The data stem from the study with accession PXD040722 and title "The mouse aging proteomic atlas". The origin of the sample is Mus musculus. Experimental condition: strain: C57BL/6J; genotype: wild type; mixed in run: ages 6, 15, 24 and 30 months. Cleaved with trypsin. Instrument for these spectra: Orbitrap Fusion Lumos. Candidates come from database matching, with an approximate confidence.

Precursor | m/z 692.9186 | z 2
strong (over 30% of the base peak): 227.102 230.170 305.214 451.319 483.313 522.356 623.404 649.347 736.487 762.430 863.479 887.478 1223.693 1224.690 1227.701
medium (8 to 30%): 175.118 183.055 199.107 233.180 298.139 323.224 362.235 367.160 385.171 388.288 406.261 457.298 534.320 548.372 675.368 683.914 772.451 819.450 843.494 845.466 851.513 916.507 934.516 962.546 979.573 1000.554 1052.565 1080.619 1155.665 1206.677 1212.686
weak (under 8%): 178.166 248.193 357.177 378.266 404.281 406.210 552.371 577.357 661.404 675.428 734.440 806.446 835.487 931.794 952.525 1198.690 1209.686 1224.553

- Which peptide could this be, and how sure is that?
  #1 [TMTpro]-TQDLTAK[TMTpro] | firm

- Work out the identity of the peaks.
  451.319 y(1)
522.356 y(2)
623.404 y(3)
736.487 y(4)
851.513 y(5)
979.573 y(6)
406.261 b(1)
534.320 b(2)
649.347 b(3)
762.430 b(4)
863.479 b(5)
934.516 b(6)
962.546 y(6)-NH3
845.466 b(5)-H2O
916.507 b(6)-H2O
378.266 a(1)
734.440 a(4)
835.487 a(5)
683.914 parent-H2O^2
357.177 internal QDL
305.214 whole tag

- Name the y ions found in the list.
  y1, y2, y3, y4, y5 and y6.

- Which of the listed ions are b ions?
  b1, b2, b3, b4, b5 and b6.